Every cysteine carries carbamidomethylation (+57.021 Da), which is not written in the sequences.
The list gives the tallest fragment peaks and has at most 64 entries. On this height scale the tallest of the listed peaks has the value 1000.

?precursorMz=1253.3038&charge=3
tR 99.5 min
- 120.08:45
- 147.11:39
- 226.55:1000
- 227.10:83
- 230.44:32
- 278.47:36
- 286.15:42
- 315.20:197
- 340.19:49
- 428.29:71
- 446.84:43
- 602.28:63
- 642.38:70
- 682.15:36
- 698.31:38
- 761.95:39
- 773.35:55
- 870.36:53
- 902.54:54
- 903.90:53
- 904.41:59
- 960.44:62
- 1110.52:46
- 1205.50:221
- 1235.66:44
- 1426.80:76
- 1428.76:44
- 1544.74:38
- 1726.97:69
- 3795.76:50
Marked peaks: {"147.11": "y1", "315.20": "y3", "428.29": "y4", "642.38": "y6", "902.54": "y8", "1426.80": "y12", "286.15": "b2", "698.31": "b6", "870.36": "b8", "1205.50": "b11", "903.90": "b16++", "960.44": "b17++", "340.19": "internal PEL", "602.28": "internal PELFD", "120.08": "F immonium"}
ID: ERPDAEGDYTAPELFDILADIYTFLFLDVLPAK
Reliability: 90%
PTMs: none
Formula: C176H261N37O54
Cleavages seen: 12 of 32
From protein: Linoleate diol synthase (FOMPIDRAFT_99109, S8FQU7)
Measured neutral mass: 3756.890 Da

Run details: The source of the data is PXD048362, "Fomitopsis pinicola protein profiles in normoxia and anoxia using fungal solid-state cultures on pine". Taxonomy: Fomitopsis pinicola. The peptides result from digestion with trypsin. Acquisition was done on Orbitrap Exploris 480.